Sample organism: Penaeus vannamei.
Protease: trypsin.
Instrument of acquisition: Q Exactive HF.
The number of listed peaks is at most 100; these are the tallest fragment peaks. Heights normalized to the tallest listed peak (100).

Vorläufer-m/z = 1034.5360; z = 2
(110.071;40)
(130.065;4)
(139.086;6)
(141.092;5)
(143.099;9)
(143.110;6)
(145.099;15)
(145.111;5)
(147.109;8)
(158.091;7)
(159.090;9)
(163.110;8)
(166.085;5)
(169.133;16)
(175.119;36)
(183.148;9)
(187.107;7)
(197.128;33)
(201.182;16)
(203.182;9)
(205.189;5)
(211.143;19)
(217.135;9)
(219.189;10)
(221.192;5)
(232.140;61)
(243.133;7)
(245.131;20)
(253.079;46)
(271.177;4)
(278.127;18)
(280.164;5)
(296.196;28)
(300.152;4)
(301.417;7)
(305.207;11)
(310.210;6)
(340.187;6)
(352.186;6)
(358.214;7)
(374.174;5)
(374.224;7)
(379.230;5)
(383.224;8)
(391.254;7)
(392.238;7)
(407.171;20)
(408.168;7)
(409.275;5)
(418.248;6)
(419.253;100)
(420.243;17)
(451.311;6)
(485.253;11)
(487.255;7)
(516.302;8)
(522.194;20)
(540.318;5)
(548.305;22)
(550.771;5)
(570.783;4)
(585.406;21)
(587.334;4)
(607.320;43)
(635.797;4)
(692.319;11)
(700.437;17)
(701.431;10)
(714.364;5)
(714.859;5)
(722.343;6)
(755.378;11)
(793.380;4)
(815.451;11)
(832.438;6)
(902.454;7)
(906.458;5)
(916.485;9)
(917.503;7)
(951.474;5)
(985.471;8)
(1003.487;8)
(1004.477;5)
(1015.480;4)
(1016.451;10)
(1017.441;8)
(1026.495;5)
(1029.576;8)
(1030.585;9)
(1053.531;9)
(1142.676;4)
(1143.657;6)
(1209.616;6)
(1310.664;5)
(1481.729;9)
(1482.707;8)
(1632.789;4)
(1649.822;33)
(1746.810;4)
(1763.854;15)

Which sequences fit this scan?
[iTRAQ8plex]-NPAGNTGVFLADLFN[Deamidated]GR
Certainty: 98%

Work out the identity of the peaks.
b1	419.25
y2	232.14
y5	607.32
y1	175.12
y16	1649.82
b7	916.49
y14	1481.73
y9	1053.53
b2	516.30
y1-NH3	158.09
a1	391.25
y6	722.34
y11	1209.62
y12	1310.66
y8	906.46
b3	587.33
y16-NH3	1632.79
internal LAD	300.15
y7	793.38

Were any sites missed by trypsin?
No, none.

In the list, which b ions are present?
b1, b2, b3 and b7.